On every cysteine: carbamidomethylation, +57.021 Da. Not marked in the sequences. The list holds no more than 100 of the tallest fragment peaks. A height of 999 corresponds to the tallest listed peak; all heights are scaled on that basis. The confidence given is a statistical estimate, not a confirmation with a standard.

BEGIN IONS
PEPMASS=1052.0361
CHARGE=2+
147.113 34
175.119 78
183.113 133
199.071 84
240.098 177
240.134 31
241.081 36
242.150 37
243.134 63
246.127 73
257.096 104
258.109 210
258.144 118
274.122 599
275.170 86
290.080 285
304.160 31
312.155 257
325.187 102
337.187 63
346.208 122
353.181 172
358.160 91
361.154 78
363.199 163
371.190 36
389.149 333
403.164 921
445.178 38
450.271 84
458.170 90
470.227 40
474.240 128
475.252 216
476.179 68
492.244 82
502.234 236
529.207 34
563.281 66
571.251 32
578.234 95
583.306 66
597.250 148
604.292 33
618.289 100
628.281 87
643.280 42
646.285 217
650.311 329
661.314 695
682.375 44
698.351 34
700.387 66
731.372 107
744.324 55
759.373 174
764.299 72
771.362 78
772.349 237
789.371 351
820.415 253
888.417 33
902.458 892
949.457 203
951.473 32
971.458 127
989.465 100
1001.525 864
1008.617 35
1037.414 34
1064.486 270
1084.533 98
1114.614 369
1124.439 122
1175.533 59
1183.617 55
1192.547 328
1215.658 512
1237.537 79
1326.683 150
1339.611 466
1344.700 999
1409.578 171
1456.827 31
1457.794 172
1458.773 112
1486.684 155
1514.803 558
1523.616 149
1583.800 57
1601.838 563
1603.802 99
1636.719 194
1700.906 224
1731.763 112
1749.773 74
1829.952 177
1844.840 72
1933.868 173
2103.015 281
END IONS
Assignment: ICEVSGIETIVLQGEEAQK
Confidence in the match: 99%
Other possibilities: none
Modifications: only the fixed ones; Calculated mass: 2102.0565 Da; Organism: Nematostella vectensis; Residues the ladder does not order: I1-C2
Annotated peaks: 147.11 y1+; 242.15 int(LQ); 243.13 int(IE); 246.13 a2+; 258.14 y2-NH3+; 274.12 b2+; 275.17 y2+; 290.08 int(CE); 346.21 y3+; 389.15 int(CEV); 403.16 b3+; 474.24 a4+; 475.25 y4+; 476.18 int(CEVS); 502.23 b4+; 571.25 b5-H2O+; 604.29 y5+; 618.29 a6+; 628.28 b6-H2O+; 646.29 b6+; 661.31 y6+; 731.37 a7+; 759.37 b7+; 771.36 y7-H2O+; 772.35 y7-NH3+; 789.37 y7+; 888.42 b8+; 902.46 y8+; 971.46 b9-H2O+; 989.47 b9+; 1001.53 y9+; 1084.53 b10-H2O+; 1114.61 y10+; 1215.66 y11+; 1326.68 y12-H2O+; 1344.70 y12+; 1457.79 y13+; 1514.80 y14+; 1601.84 y15+; 1700.91 y16+; 1829.95 y17+

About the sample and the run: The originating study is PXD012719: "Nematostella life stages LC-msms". Species sampled: Nematostella vectensis. The protease here was trypsin. MS used: Q Exactive. Fragments with a clear isotope pattern were recalculated as singly charged ions.